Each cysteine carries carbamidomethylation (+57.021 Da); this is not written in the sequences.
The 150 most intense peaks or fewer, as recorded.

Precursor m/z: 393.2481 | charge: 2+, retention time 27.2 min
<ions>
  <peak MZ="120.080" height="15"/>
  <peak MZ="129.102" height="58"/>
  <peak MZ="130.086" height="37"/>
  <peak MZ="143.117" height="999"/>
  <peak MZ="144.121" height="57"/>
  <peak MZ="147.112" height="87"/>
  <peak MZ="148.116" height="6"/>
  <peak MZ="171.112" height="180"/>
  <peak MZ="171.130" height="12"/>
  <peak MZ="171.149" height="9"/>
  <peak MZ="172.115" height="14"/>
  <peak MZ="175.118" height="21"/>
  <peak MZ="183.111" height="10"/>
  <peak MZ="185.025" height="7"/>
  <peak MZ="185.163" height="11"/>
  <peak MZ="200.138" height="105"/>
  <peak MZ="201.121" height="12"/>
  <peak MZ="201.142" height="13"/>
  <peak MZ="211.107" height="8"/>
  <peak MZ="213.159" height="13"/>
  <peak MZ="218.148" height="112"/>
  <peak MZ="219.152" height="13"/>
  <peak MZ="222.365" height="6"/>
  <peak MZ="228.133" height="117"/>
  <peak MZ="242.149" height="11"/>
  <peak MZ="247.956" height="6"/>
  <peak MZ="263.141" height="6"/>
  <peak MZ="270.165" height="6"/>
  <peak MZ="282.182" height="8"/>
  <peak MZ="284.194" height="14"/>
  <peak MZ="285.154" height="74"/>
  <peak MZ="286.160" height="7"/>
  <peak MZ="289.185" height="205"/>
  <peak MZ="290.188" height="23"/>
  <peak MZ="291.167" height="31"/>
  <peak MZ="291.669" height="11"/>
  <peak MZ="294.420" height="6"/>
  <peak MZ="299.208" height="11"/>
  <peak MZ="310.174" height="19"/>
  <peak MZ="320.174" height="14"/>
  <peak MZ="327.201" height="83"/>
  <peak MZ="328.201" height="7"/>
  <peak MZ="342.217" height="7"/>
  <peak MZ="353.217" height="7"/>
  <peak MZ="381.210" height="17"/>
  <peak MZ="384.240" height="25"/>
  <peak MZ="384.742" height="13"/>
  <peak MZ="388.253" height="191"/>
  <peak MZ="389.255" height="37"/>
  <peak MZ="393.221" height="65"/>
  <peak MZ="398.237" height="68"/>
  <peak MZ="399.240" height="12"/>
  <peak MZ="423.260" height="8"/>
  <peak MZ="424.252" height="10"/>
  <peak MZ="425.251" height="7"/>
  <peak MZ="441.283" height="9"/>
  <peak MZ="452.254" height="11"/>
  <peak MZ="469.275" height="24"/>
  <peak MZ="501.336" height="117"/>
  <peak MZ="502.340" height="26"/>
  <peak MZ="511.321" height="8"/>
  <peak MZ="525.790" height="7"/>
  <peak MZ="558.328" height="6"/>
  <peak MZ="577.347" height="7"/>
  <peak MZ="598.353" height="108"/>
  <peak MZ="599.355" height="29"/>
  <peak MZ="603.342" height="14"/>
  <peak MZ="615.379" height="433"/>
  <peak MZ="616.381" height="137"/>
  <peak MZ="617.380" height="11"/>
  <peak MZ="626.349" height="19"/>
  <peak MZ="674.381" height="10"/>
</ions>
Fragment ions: y1 +K at 147.112, y2 +A at 218.148, y3 +A at 289.185, y4 +V at 388.253, y5 +L at 501.336, y6 +N at 615.379, b2 +GL at 171.112, b3 +N at 285.154, b4 +L at 398.237, y1-H2O at 129.102, y1-NH3 at 130.086, y2-H2O at 200.138, y2-NH3 at 201.121, y6-NH3 at 598.353, b4-NH3 at 381.210, a2 at 143.117, prec-H2O++ at 384.240, LV-CO internal at 185.163, LV internal at 213.159, LN internal at 228.133, VAA internal at 242.149, LVA internal at 284.194, NLV internal at 327.201, a2 isotope at 144.121, y1 isotope at 148.116, b2 isotope at 172.115, y2-H2O isotope at 201.142, y2 isotope at 219.152, b3 isotope at 286.160, y3 isotope at 290.188, NLV internal isotope at 328.201, prec-H2O++ isotope at 384.742, y4 isotope at 389.255, b4 isotope at 399.240, y5 isotope at 502.340, y6-NH3 isotope at 599.355, y6 isotope at 616.381, y6 2nd isotope at 617.380
Putative peptide: GLNLVAAK
Confidence: firm
Other candidates: none in contention
PTMs: none
Calculated mass: 784.4807 Da
Mass error: +1.2 ppm
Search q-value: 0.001
Protein match: Probable arginine kinase ZC434.8 (ZC434.8, Q27535)
Location: 253-260
Observed mass: 784.482 Da

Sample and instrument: The sample was sourced from Caenorhabditis elegans. The digest was prepared with trypsin. These are HCD spectra acquired on Orbitrap Exploris 480.